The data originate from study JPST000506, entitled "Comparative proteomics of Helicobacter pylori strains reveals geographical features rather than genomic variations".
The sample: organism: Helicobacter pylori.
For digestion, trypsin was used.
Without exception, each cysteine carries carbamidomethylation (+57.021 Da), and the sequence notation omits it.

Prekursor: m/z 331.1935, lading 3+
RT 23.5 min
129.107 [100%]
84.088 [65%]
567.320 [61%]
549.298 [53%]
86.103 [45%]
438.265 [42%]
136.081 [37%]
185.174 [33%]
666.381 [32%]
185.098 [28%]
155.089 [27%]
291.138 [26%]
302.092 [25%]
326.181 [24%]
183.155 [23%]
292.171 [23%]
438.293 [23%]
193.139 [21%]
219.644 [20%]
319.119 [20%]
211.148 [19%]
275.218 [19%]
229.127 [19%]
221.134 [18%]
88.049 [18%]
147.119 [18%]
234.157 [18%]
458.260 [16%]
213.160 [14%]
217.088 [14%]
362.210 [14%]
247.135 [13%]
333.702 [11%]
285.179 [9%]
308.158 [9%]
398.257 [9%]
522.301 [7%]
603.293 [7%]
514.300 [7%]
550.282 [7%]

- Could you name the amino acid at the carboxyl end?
  It is lysine (K).

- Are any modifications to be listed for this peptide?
  No reportable modification.

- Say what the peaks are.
  147.119 -> y1, 275.218 -> y2, 438.265 -> y3, 219.644 -> y3^2, 567.320 -> y4, 666.381 -> y5, 333.702 -> y5^2, 326.181 -> b3, 129.107 -> y1-H2O, 549.298 -> y4-H2O, 550.282 -> y4-NH3, 308.158 -> b3-H2O, 185.098 -> a2, 136.081 -> Imm-Y

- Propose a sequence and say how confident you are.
  DPLVEYKK
ID confidence: 99%
Alternatives: none

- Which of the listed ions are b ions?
  b3.

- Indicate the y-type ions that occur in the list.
  y1, y2, y3, y4 and y5.